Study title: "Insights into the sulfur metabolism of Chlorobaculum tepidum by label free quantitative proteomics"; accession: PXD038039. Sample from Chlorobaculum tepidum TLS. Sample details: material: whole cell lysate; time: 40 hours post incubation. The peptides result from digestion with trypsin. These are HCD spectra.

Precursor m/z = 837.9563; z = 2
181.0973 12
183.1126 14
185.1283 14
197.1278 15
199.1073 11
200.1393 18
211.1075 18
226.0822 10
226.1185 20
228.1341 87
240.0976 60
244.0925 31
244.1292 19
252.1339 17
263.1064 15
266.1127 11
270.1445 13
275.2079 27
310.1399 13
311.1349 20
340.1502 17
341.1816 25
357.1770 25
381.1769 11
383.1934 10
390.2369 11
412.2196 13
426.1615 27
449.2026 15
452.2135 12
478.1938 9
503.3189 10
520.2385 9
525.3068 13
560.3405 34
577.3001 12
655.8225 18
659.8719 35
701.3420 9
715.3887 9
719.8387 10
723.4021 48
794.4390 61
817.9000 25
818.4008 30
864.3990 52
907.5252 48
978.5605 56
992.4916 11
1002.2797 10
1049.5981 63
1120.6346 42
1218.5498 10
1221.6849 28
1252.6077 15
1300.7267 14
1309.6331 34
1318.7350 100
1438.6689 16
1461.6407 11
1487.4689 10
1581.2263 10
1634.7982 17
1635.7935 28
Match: INEPTAAALAYGLDKK
ID confidence: confident, 99%
Molecular formula: C75H123N19O24
Calculated monoisotopic mass: 1673.8988 Da
Matched intensity: 62%
Species: Chlorobaculum tepidum
Precursor neutral mass: 1673.898 Da
Specificity: one end was not made by the enzyme
Assignments:
| m/z | ion |
|---|---|
| 181.10 | int PT-H2O |
| 185.13 | int AL |
| 199.11 | int PT |
| 200.14 | a2 |
| 211.11 | b2-NH3 |
| 226.08 | int NE-H2O |
| 228.13 | b2 |
| 244.09 | int NE |
| 244.13 | int DK |
| 252.13 | int PTA-H2O |
| 270.14 | int PTA |
| 275.21 | y2 |
| 340.15 | b3-NH3 |
| 341.18 | int PTAA |
| 357.18 | b3 |
| 390.24 | y3 |
| 412.22 | int PTAAA |
| 449.20 | int YGLD |
| 503.32 | y4 |
| 525.31 | y10++ |
| 560.34 | y5 |
| 659.87 | y13++ |
| 715.39 | y14-H2O++ |
| 723.40 | y6 |
| 794.44 | y7 |
| 907.53 | y8 |
| 978.56 | y9 |
| 1049.60 | y10 |
| 1120.63 | y11 |
| 1221.68 | y12 |
| 1300.73 | y13-H2O |
| 1318.74 | y13 |